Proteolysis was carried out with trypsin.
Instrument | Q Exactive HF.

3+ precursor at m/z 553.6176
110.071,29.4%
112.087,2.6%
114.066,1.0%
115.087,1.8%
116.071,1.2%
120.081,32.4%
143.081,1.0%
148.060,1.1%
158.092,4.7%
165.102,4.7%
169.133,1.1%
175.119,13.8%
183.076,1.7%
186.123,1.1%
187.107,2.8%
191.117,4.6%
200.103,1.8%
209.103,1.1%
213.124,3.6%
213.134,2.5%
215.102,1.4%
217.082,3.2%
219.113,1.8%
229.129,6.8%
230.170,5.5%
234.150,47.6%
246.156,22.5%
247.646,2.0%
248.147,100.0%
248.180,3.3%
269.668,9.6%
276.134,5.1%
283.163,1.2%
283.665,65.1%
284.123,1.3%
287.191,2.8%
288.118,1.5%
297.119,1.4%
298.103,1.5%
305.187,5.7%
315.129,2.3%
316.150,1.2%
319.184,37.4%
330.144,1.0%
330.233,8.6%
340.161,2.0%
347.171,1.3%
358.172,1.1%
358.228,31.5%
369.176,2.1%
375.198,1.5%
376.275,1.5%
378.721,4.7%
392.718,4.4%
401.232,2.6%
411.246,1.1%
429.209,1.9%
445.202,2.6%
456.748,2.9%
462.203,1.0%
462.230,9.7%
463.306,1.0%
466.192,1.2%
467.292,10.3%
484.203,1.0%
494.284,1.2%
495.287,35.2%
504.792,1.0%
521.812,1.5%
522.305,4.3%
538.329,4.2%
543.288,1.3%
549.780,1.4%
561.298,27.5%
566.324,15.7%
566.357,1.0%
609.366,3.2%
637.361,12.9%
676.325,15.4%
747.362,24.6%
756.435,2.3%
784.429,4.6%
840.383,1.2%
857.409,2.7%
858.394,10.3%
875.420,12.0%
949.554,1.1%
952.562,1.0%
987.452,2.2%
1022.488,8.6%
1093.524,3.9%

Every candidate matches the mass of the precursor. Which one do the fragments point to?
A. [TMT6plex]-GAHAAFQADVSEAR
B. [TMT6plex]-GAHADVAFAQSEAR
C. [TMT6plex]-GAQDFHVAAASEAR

Best fit: A
b and y ions that find a matching peak: 22 for A, 11 for B and 6 for C.

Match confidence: 99%
Fragment ions: 248.15 -> b3(2+) | 283.67 -> b4(2+) | 319.18 -> b5(2+) | 495.29 -> b3 | 120.08 -> imm. F | 358.23 -> b2 | 110.07 -> imm. H | 561.30 -> y5 | 747.36 -> y7 | 246.16 -> y2 | 566.32 -> b4 | 676.33 -> y6 | 175.12 -> y1 | 637.36 -> b5 | 875.42 -> y8 | 467.29 -> a3 | 858.39 -> y8-NH3 | 462.23 -> y4 | 330.23 -> a2 | 1022.49 -> y9 | 229.13 -> y2-NH3 | 230.17 -> whole tag | 276.13 -> internal FQ | 158.09 -> y1-NH3 | 191.12 -> internal AF-CO | 784.43 -> b6 | 392.72 -> b6(2+) | 538.33 -> a4 | 1093.52 -> y10 | 609.37 -> a5 | 217.08 -> internal SE | 456.75 -> b7(2+) | 287.19 -> b1 | 187.11 -> internal VS | 857.41 -> y8-H2O | 445.20 -> y4-NH3 | 112.09 -> imm. R-NH3 | 315.13 -> internal QAD | 756.44 -> a6 | 429.21 -> y8-H2O(2+) | 200.10 -> internal QA | 115.09 -> internal AA-CO | 219.11 -> internal AF | 288.12 -> internal SEA | 375.20 -> y3 | 549.78 -> b9(2+) | 215.10 -> internal DV | 347.17 -> internal AFQ | 543.29 -> y5-H2O | 316.15 -> internal VSE | 358.17 -> y3-NH3 | 209.10 -> internal AH | 143.08 -> internal AA